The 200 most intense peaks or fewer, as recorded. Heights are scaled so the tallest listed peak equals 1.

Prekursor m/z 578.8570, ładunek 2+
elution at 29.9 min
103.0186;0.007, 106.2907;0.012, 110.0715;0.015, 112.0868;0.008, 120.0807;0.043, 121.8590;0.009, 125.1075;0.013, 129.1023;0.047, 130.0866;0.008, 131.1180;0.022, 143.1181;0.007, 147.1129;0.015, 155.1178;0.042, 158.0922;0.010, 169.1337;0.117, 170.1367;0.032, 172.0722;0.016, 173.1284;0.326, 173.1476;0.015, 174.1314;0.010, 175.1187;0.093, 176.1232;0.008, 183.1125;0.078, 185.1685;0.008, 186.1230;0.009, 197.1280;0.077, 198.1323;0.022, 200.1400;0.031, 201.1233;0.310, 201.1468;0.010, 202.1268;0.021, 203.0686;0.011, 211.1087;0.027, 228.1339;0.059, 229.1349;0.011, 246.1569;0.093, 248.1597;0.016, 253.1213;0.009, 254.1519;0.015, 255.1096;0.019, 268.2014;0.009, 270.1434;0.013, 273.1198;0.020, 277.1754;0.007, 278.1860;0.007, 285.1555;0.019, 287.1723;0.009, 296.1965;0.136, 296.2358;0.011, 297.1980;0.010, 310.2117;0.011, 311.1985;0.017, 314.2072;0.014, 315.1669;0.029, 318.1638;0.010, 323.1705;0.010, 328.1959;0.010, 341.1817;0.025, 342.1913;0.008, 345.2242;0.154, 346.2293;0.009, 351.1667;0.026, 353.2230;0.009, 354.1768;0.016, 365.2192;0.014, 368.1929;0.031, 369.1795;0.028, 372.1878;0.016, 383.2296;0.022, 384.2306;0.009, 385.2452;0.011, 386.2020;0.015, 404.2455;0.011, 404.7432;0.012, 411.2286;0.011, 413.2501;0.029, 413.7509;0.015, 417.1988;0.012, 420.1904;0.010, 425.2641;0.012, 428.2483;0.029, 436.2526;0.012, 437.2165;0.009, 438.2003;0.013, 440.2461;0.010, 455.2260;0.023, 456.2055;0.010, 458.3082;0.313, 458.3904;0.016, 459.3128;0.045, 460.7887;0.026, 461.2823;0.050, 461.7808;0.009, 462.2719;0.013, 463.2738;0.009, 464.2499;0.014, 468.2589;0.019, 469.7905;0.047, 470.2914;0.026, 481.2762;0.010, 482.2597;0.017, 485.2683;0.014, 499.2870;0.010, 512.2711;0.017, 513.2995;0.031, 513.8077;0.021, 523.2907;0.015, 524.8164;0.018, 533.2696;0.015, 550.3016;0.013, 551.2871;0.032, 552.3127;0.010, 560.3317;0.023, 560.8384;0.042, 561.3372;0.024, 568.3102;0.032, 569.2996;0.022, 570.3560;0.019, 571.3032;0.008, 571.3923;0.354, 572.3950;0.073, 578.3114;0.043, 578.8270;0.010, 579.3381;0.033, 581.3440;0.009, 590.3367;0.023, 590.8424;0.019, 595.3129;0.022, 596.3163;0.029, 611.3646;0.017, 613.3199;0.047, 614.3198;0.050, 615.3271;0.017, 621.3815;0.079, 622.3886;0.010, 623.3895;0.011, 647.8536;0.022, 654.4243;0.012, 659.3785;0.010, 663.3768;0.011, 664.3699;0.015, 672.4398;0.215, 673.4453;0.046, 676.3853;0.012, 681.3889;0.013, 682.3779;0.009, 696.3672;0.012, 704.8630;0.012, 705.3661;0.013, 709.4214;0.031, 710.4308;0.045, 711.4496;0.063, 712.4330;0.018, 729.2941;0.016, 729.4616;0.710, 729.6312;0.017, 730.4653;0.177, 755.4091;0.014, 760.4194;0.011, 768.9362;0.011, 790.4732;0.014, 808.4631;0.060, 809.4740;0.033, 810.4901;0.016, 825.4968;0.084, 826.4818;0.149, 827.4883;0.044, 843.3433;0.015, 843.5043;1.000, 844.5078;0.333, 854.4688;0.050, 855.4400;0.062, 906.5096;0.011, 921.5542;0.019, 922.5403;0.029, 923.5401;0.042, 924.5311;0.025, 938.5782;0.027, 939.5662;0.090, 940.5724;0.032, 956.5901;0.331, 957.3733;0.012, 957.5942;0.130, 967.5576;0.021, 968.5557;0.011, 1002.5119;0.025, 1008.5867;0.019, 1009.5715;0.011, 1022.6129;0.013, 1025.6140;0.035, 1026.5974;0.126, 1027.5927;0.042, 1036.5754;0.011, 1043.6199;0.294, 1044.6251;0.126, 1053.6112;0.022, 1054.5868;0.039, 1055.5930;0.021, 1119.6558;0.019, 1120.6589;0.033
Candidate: LSLNGTIIVAR
Confidence: 99%
PTMs: none
Elemental formula: C51H93N15O15
Theoretical neutral mass: 1155.6976 Da
Backbone bonds with an ion: 10 of 10
Protein's organism: Akkermansia muciniphila
Neutral mass: 1155.699 Da
Order not fixed by the main ion series: none
Peak assignments: imm R-17 = 112.0868; y1-17 = 158.0922; int(NG) = 172.0722; a2 = 173.1284; a2 iso1 = 174.1314; y1 = 175.1187; y1 iso1 = 176.1232; b2-18 = 183.1125; int(LN-28) = 200.1400; b2 = 201.1233; b2 iso1 = 202.1268; int(LN) = 228.1339; int(LN) iso1 = 229.1349; y2 = 246.1569; int(NGT-18) = 255.1096; int(NGT) = 273.1198; int(LNG) = 285.1555; b3-18 = 296.1965; b3-18 iso1 = 297.1980; b3 = 314.2072; int(SLN) = 315.1669; y3-17 = 328.1959; y3 = 345.2242; y3 iso1 = 346.2293; int(SLNG) = 372.1878; int(GTII) = 385.2452; int(LNGT) = 386.2020; y8-18^2+ = 413.2501; y8-18^2+ iso1 = 413.7509; b4 = 428.2483; y4 = 458.3082; y4 iso1 = 459.3128; y9-18^2+ = 469.7905; y9-18^2+ iso1 = 470.2914; b5 = 485.2683; b6-18 = 568.3102; y5 = 571.3923; y5 iso1 = 572.3950; y6-18 = 654.4243; y6 = 672.4398; y6 iso1 = 673.4453; b7-18 = 681.3889; b7-17 = 682.3779; y7-18 = 711.4496; y7-17 = 712.4330; y7 = 729.4616; y7 iso1 = 730.4653; y8-18 = 825.4968; y8-17 = 826.4818; y8-17 iso1 = 827.4883; y8 = 843.5043; y8 iso1 = 844.5078; y9-18 = 938.5782; y9-17 = 939.5662; y9-17 iso1 = 940.5724; y9 = 956.5901; y9 iso1 = 957.5942; y10-18 = 1025.6140; y10-17 = 1026.5974; y10-17 iso1 = 1027.5927; y10 = 1043.6199; y10 iso1 = 1044.6251

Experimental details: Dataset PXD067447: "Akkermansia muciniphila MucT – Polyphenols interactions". The sample under study is from Akkermansia muciniphila ATCC BAA-835. Digested with trypsin. Instrument: Orbitrap Exploris 480; fragmentation: HCD.